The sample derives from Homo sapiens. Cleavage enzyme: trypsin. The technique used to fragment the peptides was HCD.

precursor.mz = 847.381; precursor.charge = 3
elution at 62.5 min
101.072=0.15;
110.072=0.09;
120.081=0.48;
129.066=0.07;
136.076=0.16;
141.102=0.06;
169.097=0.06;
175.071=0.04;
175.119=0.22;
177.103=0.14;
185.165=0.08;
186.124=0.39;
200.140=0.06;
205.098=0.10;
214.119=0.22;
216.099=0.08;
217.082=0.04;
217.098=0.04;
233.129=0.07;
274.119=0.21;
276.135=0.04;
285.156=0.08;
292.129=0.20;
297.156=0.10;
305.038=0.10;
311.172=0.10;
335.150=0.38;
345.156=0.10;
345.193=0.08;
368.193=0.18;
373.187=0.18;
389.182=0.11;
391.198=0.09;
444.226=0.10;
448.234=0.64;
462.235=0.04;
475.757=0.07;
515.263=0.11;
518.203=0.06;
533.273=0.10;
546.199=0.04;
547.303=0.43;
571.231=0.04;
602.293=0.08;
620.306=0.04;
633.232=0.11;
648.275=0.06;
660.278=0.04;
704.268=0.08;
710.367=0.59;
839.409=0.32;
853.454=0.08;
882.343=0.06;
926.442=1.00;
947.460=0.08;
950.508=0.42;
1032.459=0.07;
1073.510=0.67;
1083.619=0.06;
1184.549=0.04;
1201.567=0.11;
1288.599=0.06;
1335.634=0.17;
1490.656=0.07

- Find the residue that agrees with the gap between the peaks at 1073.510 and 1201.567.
  The two peaks differ by 128.057; this matches glutamine (Q), residue mass 128.059.

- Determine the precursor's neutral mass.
  2539.121 Da; that is (m/z − 1.00728) times 3.

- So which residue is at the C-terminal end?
  R, arginine.

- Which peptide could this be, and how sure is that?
  GFSVAASC(cam)GGGVDSSQFSEYVLC(cam)R, probability 99%

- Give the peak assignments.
    175.12 y1
  335.15 y2
  448.23 y3
  547.30 y4
  710.37 y5
  839.41 y6
  926.44 y7
  1073.51 y8
  1201.57 y9
  1288.60 y10
  1490.66 y12
  205.10 b2
  292.13 b3
  391.20 b4
  462.24 b5
  533.27 b6
  620.31 b7
  1184.55 y9-NH3
  274.12 b3-H2O
  373.19 b4-H2O
  444.23 b5-H2O
  515.26 b6-H2O
  602.29 b7-H2O
  1032.46 b12-H2O
  177.10 a2
  175.07 internal SS
  214.12 internal GGV
  216.10 internal SQ
  217.08 internal SE
  276.14 internal QF
  101.07 Q immonium
  120.08 F immonium
  136.08 Y immonium

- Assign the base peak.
  Peak m/z 926.442 -> y7: the last 7 residues (SEYVLCR), charge 1+.